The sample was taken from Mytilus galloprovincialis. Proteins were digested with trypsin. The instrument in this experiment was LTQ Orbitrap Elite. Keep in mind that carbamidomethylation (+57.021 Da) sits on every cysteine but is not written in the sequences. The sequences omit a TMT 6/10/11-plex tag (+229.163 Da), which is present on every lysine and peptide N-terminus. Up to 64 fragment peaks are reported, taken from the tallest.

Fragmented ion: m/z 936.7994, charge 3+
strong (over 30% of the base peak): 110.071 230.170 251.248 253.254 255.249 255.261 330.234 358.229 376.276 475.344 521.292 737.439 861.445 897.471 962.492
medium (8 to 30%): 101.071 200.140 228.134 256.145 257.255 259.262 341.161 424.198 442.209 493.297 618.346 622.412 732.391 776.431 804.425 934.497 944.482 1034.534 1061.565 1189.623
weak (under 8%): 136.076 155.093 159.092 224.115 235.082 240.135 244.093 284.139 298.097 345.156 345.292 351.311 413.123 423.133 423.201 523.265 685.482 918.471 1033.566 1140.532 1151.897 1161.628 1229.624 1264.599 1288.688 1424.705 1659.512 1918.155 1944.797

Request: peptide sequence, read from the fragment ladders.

The precursor m/z of 936.7994 at charge 3+ translates to a neutral mass of 2807.376 Da.

y ladder as read from the C-terminus, with water plus a proton (19.018) as the base:
y1 376.276: +357.258 = K(+229.16)
y2 475.344: +99.068 = V
y3 622.412: +147.068 = F
y4 737.439: +115.027 = D
y5 897.471: +160.032 = C(+57.02)
y6 1034.534: +137.063 = H
Gap between the last y ion and the whole peptide (MH+): 1773.85 = an unassigned stretch

b ions: N-terminus first, starting mass one proton (1.007):
b1 358.229: +357.222 = Q with the terminal +229.16
b2 521.292: +163.063 = Y
b3 618.346: +97.054 = P
b4 804.425: +186.079 = W
b5 861.445: +57.020 = G
b6 962.492: +101.047 = T
b7 1061.565: +99.073 = V
b8 1189.623: +128.058 = Q
b9 1288.688: +99.065 = V

b 1288.688 plus y 1034.534 differs from the neutral mass plus two protons by 486.17 = an unassigned stretch

Result: QYPWGTVQV[486.17]HCDFVK, incomplete where a mass is shown.

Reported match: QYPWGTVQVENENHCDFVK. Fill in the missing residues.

486.17 Da is ENEN, whose residues add up to 486.171.
Peptide mass: 2807.374 Da (calculated).

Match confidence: 0.99
Interpreted peaks:
376.276	y1
475.344	y2
622.412	y3
737.439	y4
897.471	y5
1034.534	y6
358.229	b1
521.292	b2
618.346	b3
804.425	b4
861.445	b5
962.492	b6
1061.565	b7
1189.623	b8
1288.688	b9
944.482	b6-H2O
330.234	a1
493.297	a2
776.431	a4
934.497	a6
1033.566	a7
1161.628	a8
200.140	internal VQ-CO
228.134	internal VQ
244.093	internal EN
256.145	internal PW-CO
284.139	internal PW
298.097	internal HC
341.161	internal PWG
345.156	internal WGT
413.123	internal HCD
423.133	internal CDF
442.209	internal PWGT
101.071	Q immonium
110.071	H immonium
136.076	Y immonium
159.092	W immonium
230.170	whole tag